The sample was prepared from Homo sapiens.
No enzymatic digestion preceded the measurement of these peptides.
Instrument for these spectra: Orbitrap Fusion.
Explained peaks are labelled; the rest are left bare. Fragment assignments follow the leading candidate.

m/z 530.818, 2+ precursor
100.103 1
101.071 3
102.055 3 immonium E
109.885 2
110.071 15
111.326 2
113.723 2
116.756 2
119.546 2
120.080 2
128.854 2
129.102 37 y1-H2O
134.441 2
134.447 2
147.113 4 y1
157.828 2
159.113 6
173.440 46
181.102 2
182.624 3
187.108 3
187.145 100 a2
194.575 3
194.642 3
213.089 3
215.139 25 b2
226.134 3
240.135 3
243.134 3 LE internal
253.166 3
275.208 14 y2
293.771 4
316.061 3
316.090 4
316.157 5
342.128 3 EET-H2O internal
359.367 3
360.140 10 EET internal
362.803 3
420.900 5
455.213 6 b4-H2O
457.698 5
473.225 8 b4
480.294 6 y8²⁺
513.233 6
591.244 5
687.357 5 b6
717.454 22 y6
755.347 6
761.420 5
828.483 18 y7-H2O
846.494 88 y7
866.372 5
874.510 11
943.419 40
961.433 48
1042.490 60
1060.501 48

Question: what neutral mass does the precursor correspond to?
1059.621 Da. Working: subtract the proton mass 1.00728 from the m/z, then multiply by 2.

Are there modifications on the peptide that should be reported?
No, none to report.

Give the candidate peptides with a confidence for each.
1. TLEETLVKK (prob. 99%)

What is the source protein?
PIN2/TERF1-interacting telomerase inhibitor 1 (PINX1, Q96BK5), residues 313 to 321.

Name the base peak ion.
m/z 187.145, ion a2, the first 2 residues (TL), charge 1+, minus CO.

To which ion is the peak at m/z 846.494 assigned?
What appears at m/z 846.494 is y7, namely the last 7 residues (EETLVKK), charge 1+.

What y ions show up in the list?
y1, y2, y6, y7 and y8.